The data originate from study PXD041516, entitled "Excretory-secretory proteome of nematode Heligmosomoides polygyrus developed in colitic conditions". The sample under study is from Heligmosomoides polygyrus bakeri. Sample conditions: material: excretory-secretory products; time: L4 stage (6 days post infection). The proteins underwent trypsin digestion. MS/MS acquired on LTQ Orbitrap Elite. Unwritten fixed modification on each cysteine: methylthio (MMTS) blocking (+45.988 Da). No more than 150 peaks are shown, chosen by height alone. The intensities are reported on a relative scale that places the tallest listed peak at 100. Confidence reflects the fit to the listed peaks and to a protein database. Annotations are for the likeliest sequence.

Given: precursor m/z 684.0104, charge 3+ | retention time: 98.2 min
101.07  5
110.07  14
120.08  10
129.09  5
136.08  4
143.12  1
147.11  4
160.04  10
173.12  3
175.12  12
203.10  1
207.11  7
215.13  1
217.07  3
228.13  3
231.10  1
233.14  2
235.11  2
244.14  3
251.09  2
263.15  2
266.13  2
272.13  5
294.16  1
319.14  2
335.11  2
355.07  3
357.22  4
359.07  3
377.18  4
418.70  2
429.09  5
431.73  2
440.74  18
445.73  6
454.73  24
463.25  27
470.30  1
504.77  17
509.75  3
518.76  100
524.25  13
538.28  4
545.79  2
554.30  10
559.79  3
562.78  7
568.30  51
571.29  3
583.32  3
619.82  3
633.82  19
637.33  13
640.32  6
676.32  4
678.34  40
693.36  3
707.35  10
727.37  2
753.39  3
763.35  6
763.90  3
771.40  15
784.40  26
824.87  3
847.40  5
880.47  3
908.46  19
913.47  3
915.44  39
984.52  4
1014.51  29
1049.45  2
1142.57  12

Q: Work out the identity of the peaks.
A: y(1) +R 175.12; y(3) +SD 377.18; y(4) +F 524.25; y(5) +L 637.33; y(6) +F 784.40; y(7) +M 915.44; y(8) +V 1014.51; y(9) +Q 1142.57; y(10)^2+ +H 640.32; y(14)^2+ 847.40; b(5) 583.32; b(7) +ST 771.40; b(8) +H 908.46; b(8)^2+ 454.73; b(9)^2+ +Q 518.76; b(10)^2+ +V 568.30; b(11)^2+ +M 633.82; b(12)^2+ +F 707.35; b(13)^2+ +L 763.90; y(9)-H2O^2+ 562.78; b(7)-H2O 753.39; b(8)-H2O^2+ 445.73; b(9)-H2O^2+ 509.75; b(10)-NH3^2+ 559.79; a(8) 880.47; precursor-NH3^3+ 678.34; internal-FS-CO 207.11; internal-QV 228.13; internal-FS 235.11; internal-HQ 266.13; imm. Q 101.07; imm. H 110.07; imm. F 120.08

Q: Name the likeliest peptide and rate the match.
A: SLRPESTHQVMFLFSDR
Probability: 99%

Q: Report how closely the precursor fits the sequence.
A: m/z (calc) = 684.0107; error = -0.4 ppm.

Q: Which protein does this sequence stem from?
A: Catalase (HPBE_LOCUS21153, A0A3P8CQM1), residues 170 to 186.